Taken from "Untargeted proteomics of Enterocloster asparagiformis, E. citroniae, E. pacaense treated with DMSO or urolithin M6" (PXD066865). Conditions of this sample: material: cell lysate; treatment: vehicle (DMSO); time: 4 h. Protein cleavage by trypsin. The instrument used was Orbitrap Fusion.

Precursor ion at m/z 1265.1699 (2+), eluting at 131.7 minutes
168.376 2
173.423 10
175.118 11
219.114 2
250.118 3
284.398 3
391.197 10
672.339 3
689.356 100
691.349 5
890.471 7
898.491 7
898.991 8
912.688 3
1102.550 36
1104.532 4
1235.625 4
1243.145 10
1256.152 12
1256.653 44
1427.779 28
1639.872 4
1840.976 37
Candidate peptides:
1. NYLITERPDAILNIVDGTNLER	90%
Formula: C110H181N31O37 | Theoretical neutral mass: 2528.3235 Da | Intensity explained: 87% | Bonds covered: 6 of 21 | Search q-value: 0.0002 | Observed mass: 2528.325 Da
Fragment matches: y_1 175.118, a_2 250.118, b_3 391.197, y_6 689.356, b_7 890.471, y_16++ 898.491, y_16++ isotope 898.991, b_9 1102.550, parent-H2O++ 1256.152, parent-NH3++ 1256.653, y_13 1427.779, y_15 1639.872, b_16 1840.976